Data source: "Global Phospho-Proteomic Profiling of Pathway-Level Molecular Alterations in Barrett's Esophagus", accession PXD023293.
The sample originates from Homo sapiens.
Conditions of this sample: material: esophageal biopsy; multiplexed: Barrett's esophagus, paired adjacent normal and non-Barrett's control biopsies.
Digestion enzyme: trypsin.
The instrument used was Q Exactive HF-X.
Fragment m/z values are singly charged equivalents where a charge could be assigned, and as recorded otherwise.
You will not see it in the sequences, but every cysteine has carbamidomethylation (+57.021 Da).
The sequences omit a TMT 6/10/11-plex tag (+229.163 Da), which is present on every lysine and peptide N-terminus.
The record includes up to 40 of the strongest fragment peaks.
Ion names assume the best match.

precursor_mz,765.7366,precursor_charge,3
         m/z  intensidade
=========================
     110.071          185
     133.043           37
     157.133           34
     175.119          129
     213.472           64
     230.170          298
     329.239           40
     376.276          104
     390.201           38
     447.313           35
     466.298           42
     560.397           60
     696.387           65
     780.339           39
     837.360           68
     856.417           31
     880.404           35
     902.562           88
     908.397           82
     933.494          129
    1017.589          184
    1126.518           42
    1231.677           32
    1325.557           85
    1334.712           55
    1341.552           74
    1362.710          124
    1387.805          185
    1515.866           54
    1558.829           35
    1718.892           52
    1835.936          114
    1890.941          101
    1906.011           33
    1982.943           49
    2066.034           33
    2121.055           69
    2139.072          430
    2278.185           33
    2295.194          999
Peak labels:
175.119,y1 +R
933.494,y7
1387.805,y9 +PK
1515.866,y11 +GA
1906.011,y15
390.201,b1 +C
780.339,b5
837.360,b6 +G
908.397,b7 +A
1362.710,b9 +PK
1558.829,b11 +PV
1835.936,b13 +YN
880.404,a7
1334.712,a9
2295.194,p
133.043,C(cam) immonium
230.170,intact tag
Proposed sequence: CSSSEGAPKPVYNWVR 99%
Modifications: only the fixed ones; Formula: C96[13C]8H161N25[15N]2O29S; Error: -0.2 ppm; Matched intensity: 56%; Cleavages seen: 8 of 15; Measured neutral mass: 2294.188 Da